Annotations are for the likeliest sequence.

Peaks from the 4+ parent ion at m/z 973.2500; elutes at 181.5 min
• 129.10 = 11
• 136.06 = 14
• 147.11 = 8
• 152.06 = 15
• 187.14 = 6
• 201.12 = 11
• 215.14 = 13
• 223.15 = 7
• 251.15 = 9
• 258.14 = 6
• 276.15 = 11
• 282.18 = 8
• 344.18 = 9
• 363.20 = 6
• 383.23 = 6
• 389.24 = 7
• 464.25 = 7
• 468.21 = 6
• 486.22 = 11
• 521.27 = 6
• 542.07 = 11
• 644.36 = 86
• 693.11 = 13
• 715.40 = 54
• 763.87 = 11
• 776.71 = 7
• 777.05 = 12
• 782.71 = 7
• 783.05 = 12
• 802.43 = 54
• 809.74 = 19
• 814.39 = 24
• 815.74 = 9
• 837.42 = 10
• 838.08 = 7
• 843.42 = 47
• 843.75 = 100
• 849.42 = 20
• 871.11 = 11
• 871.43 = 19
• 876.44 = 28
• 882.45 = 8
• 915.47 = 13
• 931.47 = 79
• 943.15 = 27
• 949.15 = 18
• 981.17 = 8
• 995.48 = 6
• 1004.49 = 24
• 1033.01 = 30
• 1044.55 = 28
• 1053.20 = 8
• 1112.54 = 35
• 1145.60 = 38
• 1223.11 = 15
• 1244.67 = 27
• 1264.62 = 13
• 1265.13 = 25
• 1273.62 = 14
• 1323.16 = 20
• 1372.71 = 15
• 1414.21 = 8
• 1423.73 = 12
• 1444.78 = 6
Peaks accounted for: 147.11 [y1 +K], 276.15 [y2 +E], 389.24 [y3 +L], 644.36 [y6 +PSA], 715.40 [y7 +A], 802.43 [y8 +S], 931.47 [y9 +E], 1044.55 [y10 +L], 1145.60 [y11 +T], 1244.67 [y12 +V], 1444.78 [y14 +TV], 486.22 [b5], 763.87 [b14 2+], 814.39 [b15 2+ +T], 1004.49 [b19 2+], 1033.01 [b20 2+ +G], 782.71 [b23 3+ +PPS], 1223.11 [b24 2+ +V], 815.74 [b24 3+], 1273.62 [b25 2+ +T], 849.42 [b25 3+], 1323.16 [b26 2+ +V], 882.45 [b26 3+], 1372.71 [b27 2+ +V], 915.47 [b27 3+], 949.15 [b28 3+ +T], 129.10 [y1-H2O], 258.14 [y2-H2O], 468.21 [b5-H2O], 1264.62 [b25-H2O 2+], 1265.13 [b25-NH3 2+], 1414.21 [b28-H2O 2+], 187.14 [int. TL-CO], 201.12 [int. VT], 215.14 [int. TL], 344.18 [int. TLE], 783.05 [b23 3+ M+1]
Proposed peptide: TPESAPENKDSELKTPPSVGPPSVTVVTLESAPSALEK via the M+1 peak (fairly high, 90%)
Modifications: none | Share of listed intensity explained: 62% | Backbone bonds with an ion: 18 of 37 | Taxon: Homo sapiens | Order taken from the database: T1-A5, P6-K14, P16-V19, P21-S23, P33-A35

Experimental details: The sample analysed here came from Homo sapiens. Recorded for this sample: strain: K562; material: nuclei; treatment: UV crosslinking; dose: 0.4 J/cm2 UVC; extract: serial poly(A) RNA interactome capture; method: nanoLC-MS/MS Q Exactive Plus, data-dependent; fraction: strong anion exchange pH 11. Protease: trypsin. Frag. method: HCD.